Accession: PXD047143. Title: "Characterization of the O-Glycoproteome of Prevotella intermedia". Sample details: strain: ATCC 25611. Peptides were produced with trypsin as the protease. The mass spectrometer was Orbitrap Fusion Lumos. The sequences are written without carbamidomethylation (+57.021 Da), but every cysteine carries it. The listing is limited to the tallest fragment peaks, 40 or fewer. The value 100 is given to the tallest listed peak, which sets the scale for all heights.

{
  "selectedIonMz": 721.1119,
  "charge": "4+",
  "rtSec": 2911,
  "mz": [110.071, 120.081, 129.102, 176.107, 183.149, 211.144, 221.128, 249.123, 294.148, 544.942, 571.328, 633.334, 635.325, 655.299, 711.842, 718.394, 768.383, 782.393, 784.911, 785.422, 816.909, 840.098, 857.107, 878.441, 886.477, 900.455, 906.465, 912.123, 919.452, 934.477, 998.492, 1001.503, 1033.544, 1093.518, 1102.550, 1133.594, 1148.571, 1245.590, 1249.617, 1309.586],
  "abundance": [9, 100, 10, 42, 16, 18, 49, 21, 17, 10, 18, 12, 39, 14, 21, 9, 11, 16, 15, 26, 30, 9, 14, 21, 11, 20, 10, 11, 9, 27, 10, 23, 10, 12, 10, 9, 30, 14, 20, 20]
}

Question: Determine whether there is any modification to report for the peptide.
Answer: Yes, list oxidation on M24.

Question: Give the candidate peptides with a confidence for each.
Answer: FTDIRPGFVDTPLLSESSHFPMLM[+15.9949]K [95%]

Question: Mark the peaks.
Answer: immonium H 110.071 | immonium F 120.081 | y1-18 129.102 | internal PL-28 183.149 | internal PL 211.144 | a2 221.128 | b2 249.123 | y2 294.148 | y14(3+) 544.942 | y5-64 571.328 | b5 633.334 | y5 635.325 | y11(2+) 655.299 | y12(2+) 711.842 | y6-64 718.394 | y13(2+) 768.383 | y6 782.393 | y14-64(2+) 784.911 | y14(2+) 816.909 | y22(3+) 840.098 | y23(3+) 878.441 | y24(3+) 912.123 | y7 919.452 | b8 934.477 | b9 1033.544 | y9 1093.518 | b10 1148.571 | y11-64 1245.590 | b11 1249.617 | y11 1309.586

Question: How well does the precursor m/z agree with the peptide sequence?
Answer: The theoretical value, m/z 721.1120, yields a relative error of -0.2 ppm.

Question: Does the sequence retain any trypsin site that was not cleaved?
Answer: Missed cleavages: none.

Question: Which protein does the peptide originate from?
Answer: Oxidoreductase (CTM59_07295, A0A2M8TJ69), residues 171 to 195; the same sequence is also encoded elsewhere (other genes: 4).

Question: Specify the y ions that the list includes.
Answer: y2, y5, y6, y7, y9, y11, y12, y13, y14, y22, y23 and y24.